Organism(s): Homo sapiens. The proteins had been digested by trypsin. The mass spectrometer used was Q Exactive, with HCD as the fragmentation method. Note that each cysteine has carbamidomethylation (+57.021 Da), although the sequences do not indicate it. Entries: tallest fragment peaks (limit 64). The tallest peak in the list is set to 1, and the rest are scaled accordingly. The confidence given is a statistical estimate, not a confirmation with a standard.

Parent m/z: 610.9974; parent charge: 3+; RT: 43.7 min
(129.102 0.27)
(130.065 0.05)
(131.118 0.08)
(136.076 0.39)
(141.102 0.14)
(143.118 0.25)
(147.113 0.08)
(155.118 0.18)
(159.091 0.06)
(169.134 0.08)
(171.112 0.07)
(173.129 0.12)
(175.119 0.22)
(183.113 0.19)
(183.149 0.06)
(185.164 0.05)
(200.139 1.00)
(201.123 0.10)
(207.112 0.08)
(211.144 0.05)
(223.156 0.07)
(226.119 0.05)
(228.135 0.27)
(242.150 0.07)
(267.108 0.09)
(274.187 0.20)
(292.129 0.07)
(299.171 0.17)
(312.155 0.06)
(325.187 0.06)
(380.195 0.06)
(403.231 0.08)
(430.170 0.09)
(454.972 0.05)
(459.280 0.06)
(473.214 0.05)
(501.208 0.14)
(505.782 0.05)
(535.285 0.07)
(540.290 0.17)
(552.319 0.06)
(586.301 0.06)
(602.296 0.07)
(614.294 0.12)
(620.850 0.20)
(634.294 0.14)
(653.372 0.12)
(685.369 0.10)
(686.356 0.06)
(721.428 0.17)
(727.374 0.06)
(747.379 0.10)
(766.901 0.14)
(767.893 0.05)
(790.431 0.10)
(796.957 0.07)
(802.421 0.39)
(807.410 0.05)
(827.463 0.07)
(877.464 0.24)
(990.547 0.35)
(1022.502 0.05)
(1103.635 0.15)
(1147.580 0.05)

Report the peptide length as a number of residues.
15 amino acid residues.

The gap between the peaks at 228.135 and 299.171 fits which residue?
A gap of 71.036 fits alanine (A), residue mass 71.037.

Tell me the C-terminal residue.
Arginine, R.

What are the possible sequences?
- NIAYEHILSHLHEVR (99%)

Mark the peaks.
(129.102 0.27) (n/a)
(130.065 0.05) (n/a)
(131.118 0.08) (n/a)
(136.076 0.39) (immonium Y)
(141.102 0.14) (n/a)
(143.118 0.25) (n/a)
(147.113 0.08) (n/a)
(155.118 0.18) (n/a)
(159.091 0.06) (n/a)
(169.134 0.08) (n/a)
(171.112 0.07) (n/a)
(173.129 0.12) (internal-LS-CO)
(175.119 0.22) (y1)
(183.113 0.19) (internal-LS-H2O)
(183.149 0.06) (n/a)
(185.164 0.05) (n/a)
(200.139 1.00) (a2)
(201.123 0.10) (internal-LS)
(207.112 0.08) (n/a)
(211.144 0.05) (n/a)
(223.156 0.07) (n/a)
(226.119 0.05) (n/a)
(228.135 0.27) (b2)
(242.150 0.07) (n/a)
(267.108 0.09) (internal-EH)
(274.187 0.20) (y2)
(292.129 0.07) (n/a)
(299.171 0.17) (b3)
(312.155 0.06) (n/a)
(325.187 0.06) (n/a)
(380.195 0.06) (internal-EHI)
(403.231 0.08) (y3)
(430.170 0.09) (internal-YEH)
(454.972 0.05) (n/a)
(459.280 0.06) (n/a)
(473.214 0.05) (n/a)
(501.208 0.14) (internal-AYEH)
(505.782 0.05) (n/a)
(535.285 0.07) (y13^3)
(540.290 0.17) (y4)
(552.319 0.06) (y9^2)
(586.301 0.06) (n/a)
(602.296 0.07) (n/a)
(614.294 0.12) (n/a)
(620.850 0.20) (y10^2)
(634.294 0.14) (n/a)
(653.372 0.12) (y5)
(685.369 0.10) (y11^2)
(686.356 0.06) (n/a)
(721.428 0.17) (n/a)
(727.374 0.06) (n/a)
(747.379 0.10) (n/a)
(766.901 0.14) (y12^2)
(767.893 0.05) (n/a)
(790.431 0.10) (y6)
(796.957 0.07) (n/a)
(802.421 0.39) (y13^2)
(807.410 0.05) (n/a)
(827.463 0.07) (n/a)
(877.464 0.24) (y7)
(990.547 0.35) (y8)
(1022.502 0.05) (n/a)
(1103.635 0.15) (y9)
(1147.580 0.05) (n/a)